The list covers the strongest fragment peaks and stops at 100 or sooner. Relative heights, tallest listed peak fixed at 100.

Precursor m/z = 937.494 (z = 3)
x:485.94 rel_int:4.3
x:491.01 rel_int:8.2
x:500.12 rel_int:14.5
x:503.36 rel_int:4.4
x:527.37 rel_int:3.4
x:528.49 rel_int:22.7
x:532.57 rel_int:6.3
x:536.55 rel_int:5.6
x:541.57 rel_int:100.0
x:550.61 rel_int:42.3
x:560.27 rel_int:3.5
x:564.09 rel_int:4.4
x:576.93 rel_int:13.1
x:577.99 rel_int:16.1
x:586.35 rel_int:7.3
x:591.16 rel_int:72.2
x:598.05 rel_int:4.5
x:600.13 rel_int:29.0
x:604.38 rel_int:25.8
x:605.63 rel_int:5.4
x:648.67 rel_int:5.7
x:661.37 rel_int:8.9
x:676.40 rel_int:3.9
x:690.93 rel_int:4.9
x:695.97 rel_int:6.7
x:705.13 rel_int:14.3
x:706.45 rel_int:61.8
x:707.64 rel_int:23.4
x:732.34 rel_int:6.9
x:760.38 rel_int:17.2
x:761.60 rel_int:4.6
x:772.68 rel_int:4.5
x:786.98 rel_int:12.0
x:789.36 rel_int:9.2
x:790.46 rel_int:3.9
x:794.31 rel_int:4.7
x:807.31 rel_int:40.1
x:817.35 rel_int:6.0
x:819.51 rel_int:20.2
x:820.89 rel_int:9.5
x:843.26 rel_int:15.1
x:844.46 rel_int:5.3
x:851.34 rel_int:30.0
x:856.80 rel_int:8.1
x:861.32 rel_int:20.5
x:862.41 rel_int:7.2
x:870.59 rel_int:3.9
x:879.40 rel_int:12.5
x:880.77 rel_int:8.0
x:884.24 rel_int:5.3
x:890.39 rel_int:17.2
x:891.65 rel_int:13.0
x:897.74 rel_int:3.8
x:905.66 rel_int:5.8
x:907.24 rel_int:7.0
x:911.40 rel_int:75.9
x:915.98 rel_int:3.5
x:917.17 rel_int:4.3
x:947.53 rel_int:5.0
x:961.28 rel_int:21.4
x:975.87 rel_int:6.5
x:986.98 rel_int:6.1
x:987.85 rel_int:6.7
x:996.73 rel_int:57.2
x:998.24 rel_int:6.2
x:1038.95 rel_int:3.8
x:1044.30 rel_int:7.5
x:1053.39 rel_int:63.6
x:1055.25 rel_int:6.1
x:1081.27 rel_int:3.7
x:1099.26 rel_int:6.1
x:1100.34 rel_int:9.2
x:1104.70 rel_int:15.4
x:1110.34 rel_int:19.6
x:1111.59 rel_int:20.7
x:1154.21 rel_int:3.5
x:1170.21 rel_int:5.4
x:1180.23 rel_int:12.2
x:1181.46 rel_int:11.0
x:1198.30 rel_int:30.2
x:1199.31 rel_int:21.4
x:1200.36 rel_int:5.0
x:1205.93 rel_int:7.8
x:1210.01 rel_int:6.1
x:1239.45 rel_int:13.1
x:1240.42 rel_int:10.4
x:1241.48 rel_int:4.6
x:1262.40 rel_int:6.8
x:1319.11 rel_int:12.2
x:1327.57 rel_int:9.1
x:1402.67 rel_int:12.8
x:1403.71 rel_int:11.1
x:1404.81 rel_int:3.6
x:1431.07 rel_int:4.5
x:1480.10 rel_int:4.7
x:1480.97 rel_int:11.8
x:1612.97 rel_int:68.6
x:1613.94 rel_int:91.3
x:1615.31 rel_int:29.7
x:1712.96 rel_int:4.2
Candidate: [TMT6plex]-DSGDGVTHTVPIYEGYALPHAILR [99%]
Modified residues: a TMT 6/10/11-plex tag on the N-terminus
Intensity explained: 48%
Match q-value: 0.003
Cleavage: one end was not made by the enzyme
Residues the ladder does not order: D1-D4, P11-I12, P19-H20, A21-L23
Peaks accounted for:
mz,ion
706.45,y6
819.51,y7
890.39,y8
527.37,y9^2
1239.45,y11
1402.67,y12
1612.97,y14
807.31,y14^2
856.80,y15^2
907.24,y16^2
604.38,b4
661.37,b5
760.38,b6
861.32,b7
550.61,b9^2
1198.30,b10
600.13,b10^2
705.13,b12^2
851.34,b14^2
879.40,b15^2
961.28,b16^2
996.73,b17^2
1170.21,b20^2
1319.11,b23^2
843.26,b7-H2O
500.12,b8^2 or y13-H2O^3
1053.39,y9 or b18^2
707.64,y6 13C
844.46,b7-H2O 13C
862.41,b7 13C
1199.31,b10 13C
1240.42,y11 13C
1403.71,y12 13C

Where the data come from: Sample organism: Homo sapiens. Recorded for this sample: run type: fraction series; material: hiPSC-derived pancreatic endocrine cells and adult pancreatic islets (mixed in TMT pool); extract: basic pH reversed-phase peptide fraction. enzyme=trypsin. Instrument: Orbitrap Fusion, CID. Expect fragment mass errors of up to 0.5 m/z.